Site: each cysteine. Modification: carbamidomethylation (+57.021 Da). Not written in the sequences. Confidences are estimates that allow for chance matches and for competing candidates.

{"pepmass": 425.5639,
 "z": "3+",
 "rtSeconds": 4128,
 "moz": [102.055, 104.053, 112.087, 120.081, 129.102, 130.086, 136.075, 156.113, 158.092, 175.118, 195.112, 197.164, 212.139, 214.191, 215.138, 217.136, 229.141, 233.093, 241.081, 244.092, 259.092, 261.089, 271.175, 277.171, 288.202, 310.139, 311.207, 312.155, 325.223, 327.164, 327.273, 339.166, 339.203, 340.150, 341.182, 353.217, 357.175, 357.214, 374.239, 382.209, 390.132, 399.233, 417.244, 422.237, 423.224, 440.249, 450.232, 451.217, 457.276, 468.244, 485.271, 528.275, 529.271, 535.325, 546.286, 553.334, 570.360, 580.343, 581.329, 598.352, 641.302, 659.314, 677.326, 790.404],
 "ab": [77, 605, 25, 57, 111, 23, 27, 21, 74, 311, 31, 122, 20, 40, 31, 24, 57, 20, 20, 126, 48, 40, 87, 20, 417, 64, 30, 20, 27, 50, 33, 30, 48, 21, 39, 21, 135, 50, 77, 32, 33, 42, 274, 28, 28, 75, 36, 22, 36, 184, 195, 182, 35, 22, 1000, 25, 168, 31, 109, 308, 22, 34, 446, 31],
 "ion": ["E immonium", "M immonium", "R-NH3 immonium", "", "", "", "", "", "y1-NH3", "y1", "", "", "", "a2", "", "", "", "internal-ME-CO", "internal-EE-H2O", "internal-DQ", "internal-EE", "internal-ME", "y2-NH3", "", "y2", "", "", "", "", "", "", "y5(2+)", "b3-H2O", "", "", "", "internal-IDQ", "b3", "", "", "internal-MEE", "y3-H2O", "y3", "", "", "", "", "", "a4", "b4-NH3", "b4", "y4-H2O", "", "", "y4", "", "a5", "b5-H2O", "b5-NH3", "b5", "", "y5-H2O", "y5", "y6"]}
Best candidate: KIDQLMEELR, probability 0.99
Chemical formula: C54H95N15O18S | Calculated mass: 1273.6700 Da | Precursor error: -0.1 ppm | Bond coverage: 7 of 9 | Protein: Kinesin-like calmodulin-binding protein (AXG93_4225s1170, A0A176WSK4) | Location: 801-810 | Order not shown by the fragments: K1-D3

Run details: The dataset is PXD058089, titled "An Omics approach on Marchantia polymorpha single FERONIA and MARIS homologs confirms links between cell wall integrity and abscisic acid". The sample was obtained from Marchantia polymorpha. Recorded for this sample: run type: fraction series; material: thallus with rhizoids; pooled conditions: Tak-1, Tak-2, Mpfer-1, Mpmri-1; extract: strong cation exchange fractionation; fraction: SCX fraction 8. enzyme=trypsin. The measurements used Q Exactive Plus as the mass spectrometer and HCD for fragmentation.